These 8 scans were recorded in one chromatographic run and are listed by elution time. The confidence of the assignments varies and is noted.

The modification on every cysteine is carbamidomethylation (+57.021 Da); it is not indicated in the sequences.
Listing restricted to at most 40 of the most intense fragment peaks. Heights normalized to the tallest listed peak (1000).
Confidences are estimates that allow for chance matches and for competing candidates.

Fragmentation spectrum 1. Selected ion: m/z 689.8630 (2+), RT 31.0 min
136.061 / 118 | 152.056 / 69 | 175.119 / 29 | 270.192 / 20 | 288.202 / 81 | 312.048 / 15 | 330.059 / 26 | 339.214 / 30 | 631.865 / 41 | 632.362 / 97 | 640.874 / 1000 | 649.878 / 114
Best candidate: RLS(ph)KPGTAAELR, probability 0.80 / RLSKPGT(ph)AAELR, probability 0.10
From protein: Dedicator of cytokinesis protein 11 (DOCK11, Q5JSL3); Residues: 10-21; Neutral mass: 1377.711 Da
Peak annotations (best match):
136.061 / 118 n/a | 152.056 / 69 n/a | 175.119 / 29 y1 | 270.192 / 20 b2 | 288.202 / 81 y2 | 312.048 / 15 n/a | 330.059 / 26 n/a | 339.214 / 30 b3-H3PO4 | 631.865 / 41 n/a | 632.362 / 97 n/a | 640.874 / 1000 precursor-H3PO4^2 | 649.878 / 114 n/a

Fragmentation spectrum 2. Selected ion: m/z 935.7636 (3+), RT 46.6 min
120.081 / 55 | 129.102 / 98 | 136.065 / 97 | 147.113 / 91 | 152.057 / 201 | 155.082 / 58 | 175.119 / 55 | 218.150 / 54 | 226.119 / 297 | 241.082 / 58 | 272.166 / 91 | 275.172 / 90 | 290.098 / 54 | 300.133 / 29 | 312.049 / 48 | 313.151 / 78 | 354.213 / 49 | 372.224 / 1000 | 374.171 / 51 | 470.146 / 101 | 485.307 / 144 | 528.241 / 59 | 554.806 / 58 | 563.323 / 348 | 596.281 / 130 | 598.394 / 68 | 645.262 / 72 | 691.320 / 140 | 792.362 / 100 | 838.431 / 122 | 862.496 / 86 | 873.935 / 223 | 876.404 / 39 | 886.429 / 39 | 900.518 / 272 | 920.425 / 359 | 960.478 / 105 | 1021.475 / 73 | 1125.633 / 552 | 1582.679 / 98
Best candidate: YRDQQTQTS(ph)FSEEPQSSQLLPGAK, probability 0.50 / YRDQQTQTSFS(ph)EEPQSSQLLPGAK, probability 0.50
From protein: Junctional cadherin 5-associated protein (JCAD, Q9P266); Residues: 686-709; Neutral mass: 2804.269 Da
Peak annotations (best match):
120.081 / 55 immonium F | 129.102 / 98 y1-H2O | 136.065 / 97 n/a | 147.113 / 91 y1 | 152.057 / 201 n/a | 155.082 / 58 internal-PG | 175.119 / 55 n/a | 218.150 / 54 y2 | 226.119 / 297 internal-PQ | 241.082 / 58 n/a | 272.166 / 91 n/a | 275.172 / 90 y3 | 290.098 / 54 n/a | 300.133 / 29 n/a | 312.049 / 48 n/a | 313.151 / 78 internal-PQS | 354.213 / 49 y4-H2O | 372.224 / 1000 y4 | 374.171 / 51 n/a | 470.146 / 101 n/a | 485.307 / 144 y5 | 528.241 / 59 internal-PQSSQ | 554.806 / 58 y11-NH3^2 | 563.323 / 348 y11^2 | 596.281 / 130 n/a | 598.394 / 68 y6 | 645.262 / 72 n/a | 691.320 / 140 b5 | 792.362 / 100 b6 | 838.431 / 122 n/a | 862.496 / 86 n/a | 873.935 / 223 n/a | 876.404 / 39 n/a | 886.429 / 39 n/a | 900.518 / 272 y9 | 920.425 / 359 b7 | 960.478 / 105 n/a | 1021.475 / 73 b8 | 1125.633 / 552 y11 | 1582.679 / 98 b13-H3PO4

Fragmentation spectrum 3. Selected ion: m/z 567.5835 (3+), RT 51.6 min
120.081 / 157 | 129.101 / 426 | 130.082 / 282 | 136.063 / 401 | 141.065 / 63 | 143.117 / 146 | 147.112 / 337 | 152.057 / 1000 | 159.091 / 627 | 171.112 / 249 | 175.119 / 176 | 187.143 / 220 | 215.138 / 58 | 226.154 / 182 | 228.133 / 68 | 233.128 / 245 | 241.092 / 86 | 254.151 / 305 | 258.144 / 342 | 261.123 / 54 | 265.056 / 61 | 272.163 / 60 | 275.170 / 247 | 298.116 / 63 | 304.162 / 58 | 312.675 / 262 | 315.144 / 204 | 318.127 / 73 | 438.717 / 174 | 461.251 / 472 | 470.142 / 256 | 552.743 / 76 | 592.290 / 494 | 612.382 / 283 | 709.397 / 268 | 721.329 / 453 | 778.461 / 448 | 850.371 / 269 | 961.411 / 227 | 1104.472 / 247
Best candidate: LGTLNGS(ph)QEEMWQK, probability 0.98
Modified residues: phosphorylation on S7; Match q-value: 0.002; From protein: Ninein (NIN, Q8N4C6); Residues: 1544-1557; Neutral mass: 1699.729 Da
Peak annotations:
120.081 / 157 n/a | 129.101 / 426 y1-H2O | 130.082 / 282 n/a | 136.063 / 401 n/a | 141.065 / 63 n/a | 143.117 / 146 a2 | 147.112 / 337 y1 | 152.057 / 1000 n/a | 159.091 / 627 immonium W | 171.112 / 249 b2 | 175.119 / 176 n/a | 187.143 / 220 internal-TL-CO | 215.138 / 58 internal-TL | 226.154 / 182 n/a | 228.133 / 68 internal-LN | 233.128 / 245 n/a | 241.092 / 86 n/a | 254.151 / 305 b3-H2O | 258.144 / 342 y2-NH3 | 261.123 / 54 n/a | 265.056 / 61 n/a | 272.163 / 60 b3 | 275.170 / 247 y2 | 298.116 / 63 n/a | 304.162 / 58 n/a | 312.675 / 262 n/a | 315.144 / 204 internal-WQ | 318.127 / 73 internal-MW | 438.717 / 174 n/a | 461.251 / 472 y3 | 470.142 / 256 n/a | 552.743 / 76 y9-H3PO4^2 | 592.290 / 494 y4 | 612.382 / 283 n/a | 709.397 / 268 n/a | 721.329 / 453 y5 | 778.461 / 448 n/a | 850.371 / 269 y6 | 961.411 / 227 y7-NH3 | 1104.472 / 247 y9-H3PO4

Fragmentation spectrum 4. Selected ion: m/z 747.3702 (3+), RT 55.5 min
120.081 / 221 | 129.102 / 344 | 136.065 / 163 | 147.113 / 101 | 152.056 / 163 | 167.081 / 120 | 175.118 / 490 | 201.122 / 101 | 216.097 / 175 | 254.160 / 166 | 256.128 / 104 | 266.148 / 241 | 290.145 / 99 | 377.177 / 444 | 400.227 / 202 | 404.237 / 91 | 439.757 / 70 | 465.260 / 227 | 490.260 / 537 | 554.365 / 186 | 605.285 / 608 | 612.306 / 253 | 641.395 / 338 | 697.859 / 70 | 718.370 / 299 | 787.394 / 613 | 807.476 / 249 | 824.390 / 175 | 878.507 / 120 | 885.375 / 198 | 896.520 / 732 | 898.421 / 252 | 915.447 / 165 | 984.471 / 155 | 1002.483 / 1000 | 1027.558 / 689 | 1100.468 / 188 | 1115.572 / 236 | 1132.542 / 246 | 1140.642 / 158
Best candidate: KLVAAASPSAMLSQS(ph)LDLSDR, probability 0.99
Modified residues: phosphorylation on S15; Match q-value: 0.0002; From protein: Unconventional myosin-IXb (MYO9B, Q13459); Residues: 1317-1337; Neutral mass: 2239.089 Da
Peak annotations:
120.081 / 221 n/a | 129.102 / 344 n/a | 136.065 / 163 n/a | 147.113 / 101 n/a | 152.056 / 163 n/a | 167.081 / 120 n/a | 175.118 / 490 y1 | 201.122 / 101 internal-LS | 216.097 / 175 internal-SQ | 254.160 / 166 n/a | 256.128 / 104 internal-ASP | 266.148 / 241 n/a | 290.145 / 99 y2 | 377.177 / 444 y3 | 400.227 / 202 n/a | 404.237 / 91 b9-H2O^2 | 439.757 / 70 b10-H2O^2 | 465.260 / 227 n/a | 490.260 / 537 y4 | 554.365 / 186 b6 | 605.285 / 608 y5 | 612.306 / 253 n/a | 641.395 / 338 b7 | 697.859 / 70 n/a | 718.370 / 299 y6 | 787.394 / 613 y7-H3PO4 | 807.476 / 249 b9-H2O | 824.390 / 175 n/a | 878.507 / 120 b10-H2O | 885.375 / 198 y7 | 896.520 / 732 b10 | 898.421 / 252 n/a | 915.447 / 165 y8-H3PO4 | 984.471 / 155 n/a | 1002.483 / 1000 y9-H3PO4 | 1027.558 / 689 b11 | 1100.468 / 188 y9 | 1115.572 / 236 y10-H3PO4 | 1132.542 / 246 n/a | 1140.642 / 158 b12

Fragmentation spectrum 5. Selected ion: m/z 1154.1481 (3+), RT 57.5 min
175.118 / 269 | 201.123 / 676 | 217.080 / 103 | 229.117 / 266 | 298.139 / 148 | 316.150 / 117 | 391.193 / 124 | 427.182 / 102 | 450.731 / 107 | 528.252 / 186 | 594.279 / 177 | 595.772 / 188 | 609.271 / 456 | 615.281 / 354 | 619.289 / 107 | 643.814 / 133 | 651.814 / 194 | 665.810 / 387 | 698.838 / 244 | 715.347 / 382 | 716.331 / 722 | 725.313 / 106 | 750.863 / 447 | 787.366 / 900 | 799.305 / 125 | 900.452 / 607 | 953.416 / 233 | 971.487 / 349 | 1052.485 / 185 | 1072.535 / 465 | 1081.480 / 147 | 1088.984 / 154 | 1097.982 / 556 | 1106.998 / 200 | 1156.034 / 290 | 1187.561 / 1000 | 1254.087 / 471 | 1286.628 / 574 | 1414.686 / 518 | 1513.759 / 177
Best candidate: DISEGGES(ph)PVVQS(ph)DEEEVQVDTALATSHTDR, probability 0.95
Modified residues: phosphorylation on S8 and phosphorylation on S13; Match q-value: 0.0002; From protein: Dysbindin (DTNBP1, Q96EV8); Residues: 309-339; Neutral mass: 3459.422 Da
Peak annotations:
175.118 / 269 y1 | 201.123 / 676 a2 | 217.080 / 103 internal-SE | 229.117 / 266 b2 | 298.139 / 148 b3-H2O | 316.150 / 117 b3 | 391.193 / 124 y3 | 427.182 / 102 b4-H2O | 450.731 / 107 y8^2 | 528.252 / 186 y4 | 594.279 / 177 y11^2 | 595.772 / 188 n/a | 609.271 / 456 n/a | 615.281 / 354 y5 | 619.289 / 107 n/a | 643.814 / 133 y12^2 | 651.814 / 194 n/a | 665.810 / 387 n/a | 698.838 / 244 y13-H2O^2 | 715.347 / 382 n/a | 716.331 / 722 y6 | 725.313 / 106 n/a | 750.863 / 447 n/a | 787.366 / 900 y7 | 799.305 / 125 n/a | 900.452 / 607 y8 | 953.416 / 233 b10-H3PO4 | 971.487 / 349 y9 | 1052.485 / 185 b11-H3PO4 | 1072.535 / 465 y10 | 1081.480 / 147 n/a | 1088.984 / 154 n/a | 1097.982 / 556 n/a | 1106.998 / 200 y20-H3PO4^2 | 1156.034 / 290 n/a | 1187.561 / 1000 y11 | 1254.087 / 471 n/a | 1286.628 / 574 y12 | 1414.686 / 518 y13 | 1513.759 / 177 y14

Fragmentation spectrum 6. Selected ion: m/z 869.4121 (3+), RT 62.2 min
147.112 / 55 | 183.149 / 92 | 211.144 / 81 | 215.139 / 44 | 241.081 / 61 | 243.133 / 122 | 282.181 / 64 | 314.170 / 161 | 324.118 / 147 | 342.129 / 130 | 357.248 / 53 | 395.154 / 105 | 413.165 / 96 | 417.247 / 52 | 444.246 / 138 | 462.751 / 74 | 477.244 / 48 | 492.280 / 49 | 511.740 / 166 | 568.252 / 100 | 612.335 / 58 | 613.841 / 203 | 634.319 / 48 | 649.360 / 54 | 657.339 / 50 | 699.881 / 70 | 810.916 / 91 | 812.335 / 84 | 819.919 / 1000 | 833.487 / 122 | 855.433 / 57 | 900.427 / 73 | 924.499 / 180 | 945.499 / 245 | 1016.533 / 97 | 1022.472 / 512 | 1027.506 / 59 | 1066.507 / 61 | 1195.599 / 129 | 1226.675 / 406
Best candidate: LEAIETQDPSLGCGLPLNCT(ph)PIK, probability 0.90
Modified residues: phosphorylation on T20; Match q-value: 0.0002; From protein: Histone chaperone ASF1B (ASF1B, Q9NVP2); Residues: 160-182; Neutral mass: 2605.214 Da
Peak annotations:
147.112 / 55 y1 | 183.149 / 92 n/a | 211.144 / 81 n/a | 215.139 / 44 a2 | 241.081 / 61 n/a | 243.133 / 122 b2 | 282.181 / 64 n/a | 314.170 / 161 b3 | 324.118 / 147 n/a | 342.129 / 130 n/a | 357.248 / 53 y3 | 395.154 / 105 n/a | 413.165 / 96 n/a | 417.247 / 52 n/a | 444.246 / 138 n/a | 462.751 / 74 y8-H3PO4^2 | 477.244 / 48 n/a | 492.280 / 49 n/a | 511.740 / 166 y8^2 | 568.252 / 100 n/a | 612.335 / 58 n/a | 613.841 / 203 n/a | 634.319 / 48 n/a | 649.360 / 54 n/a | 657.339 / 50 b6 | 699.881 / 70 n/a | 810.916 / 91 n/a | 812.335 / 84 y6 | 819.919 / 1000 n/a | 833.487 / 122 n/a | 855.433 / 57 n/a | 900.427 / 73 b8 | 924.499 / 180 y8-H3PO4 | 945.499 / 245 n/a | 1016.533 / 97 n/a | 1022.472 / 512 y8 | 1027.506 / 59 n/a | 1066.507 / 61 b10-H2O | 1195.599 / 129 n/a | 1226.675 / 406 n/a

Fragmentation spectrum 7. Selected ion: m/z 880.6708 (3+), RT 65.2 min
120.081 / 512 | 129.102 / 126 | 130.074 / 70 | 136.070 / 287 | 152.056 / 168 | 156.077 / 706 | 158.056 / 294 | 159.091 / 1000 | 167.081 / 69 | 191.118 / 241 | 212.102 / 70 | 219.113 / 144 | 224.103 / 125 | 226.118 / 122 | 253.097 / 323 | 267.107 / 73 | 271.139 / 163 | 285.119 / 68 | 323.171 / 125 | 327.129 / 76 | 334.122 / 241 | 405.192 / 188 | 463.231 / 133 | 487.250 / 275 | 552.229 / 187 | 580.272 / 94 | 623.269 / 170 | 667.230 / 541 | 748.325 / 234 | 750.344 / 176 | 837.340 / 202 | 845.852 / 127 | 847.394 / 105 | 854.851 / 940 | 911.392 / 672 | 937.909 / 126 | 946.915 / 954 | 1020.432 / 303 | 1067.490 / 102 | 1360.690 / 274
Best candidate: AFWM(ox)AIGGDRDEIEGLS(ph)S(ph)DEEH, probability 0.90
Modified residues: oxidation on M4, phosphorylation on S17 and phosphorylation on S18; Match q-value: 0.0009; From protein: Alpha- and gamma-adaptin-binding protein p34 (AAGAB, Q6PD74); Residues: 294-315; Neutral mass: 2638.991 Da
Peak annotations:
120.081 / 512 immonium F | 129.102 / 126 n/a | 130.074 / 70 n/a | 136.070 / 287 n/a | 152.056 / 168 n/a | 156.077 / 706 y1 | 158.056 / 294 n/a | 159.091 / 1000 immonium W | 167.081 / 69 n/a | 191.118 / 241 a2 | 212.102 / 70 n/a | 219.113 / 144 b2 | 224.103 / 125 n/a | 226.118 / 122 n/a | 253.097 / 323 n/a | 267.107 / 73 y2-H2O | 271.139 / 163 n/a | 285.119 / 68 y2 | 323.171 / 125 n/a | 327.129 / 76 n/a | 334.122 / 241 n/a | 405.192 / 188 b3 | 463.231 / 133 n/a | 487.250 / 275 n/a | 552.229 / 187 b4 | 580.272 / 94 n/a | 623.269 / 170 b5 | 667.230 / 541 n/a | 748.325 / 234 n/a | 750.344 / 176 n/a | 837.340 / 202 n/a | 845.852 / 127 n/a | 847.394 / 105 n/a | 854.851 / 940 n/a | 911.392 / 672 n/a | 937.909 / 126 n/a | 946.915 / 954 n/a | 1020.432 / 303 n/a | 1067.490 / 102 n/a | 1360.690 / 274 n/a

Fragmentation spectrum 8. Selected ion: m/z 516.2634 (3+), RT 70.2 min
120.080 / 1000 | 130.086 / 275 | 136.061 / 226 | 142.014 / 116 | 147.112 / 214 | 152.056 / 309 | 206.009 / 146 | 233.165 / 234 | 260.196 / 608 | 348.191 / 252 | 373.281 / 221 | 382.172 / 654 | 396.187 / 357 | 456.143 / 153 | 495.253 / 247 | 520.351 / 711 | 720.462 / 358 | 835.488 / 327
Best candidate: VS(ph)SSGLTDSLFILK, probability 0.30 / VSS(ph)SGLTDSLFILK, probability 0.30 / VSSS(ph)GLTDSLFILK, probability 0.25 / another sequence or form, probability 0.15
From protein: DENN domain-containing protein 1B (DENND1B, Q6P3S1); Residues: 651-664; Neutral mass: 1545.768 Da
Peak annotations (best match):
120.080 / 1000 immonium F | 130.086 / 275 y1-NH3 | 136.061 / 226 n/a | 142.014 / 116 n/a | 147.112 / 214 y1 | 152.056 / 309 n/a | 206.009 / 146 n/a | 233.165 / 234 n/a | 260.196 / 608 y2 | 348.191 / 252 internal-SLF | 373.281 / 221 y3 | 382.172 / 654 n/a | 396.187 / 357 n/a | 456.143 / 153 n/a | 495.253 / 247 n/a | 520.351 / 711 y4 | 720.462 / 358 y6 | 835.488 / 327 y7

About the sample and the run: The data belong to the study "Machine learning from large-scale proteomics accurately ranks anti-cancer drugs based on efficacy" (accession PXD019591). Sample: Homo sapiens. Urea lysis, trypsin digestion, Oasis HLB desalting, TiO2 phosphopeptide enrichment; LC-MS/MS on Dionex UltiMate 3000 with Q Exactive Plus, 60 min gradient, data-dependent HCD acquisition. The sample: material: cancer cell line. Protein digestion was performed with trypsin. Instrument for these spectra: Q Exactive Plus.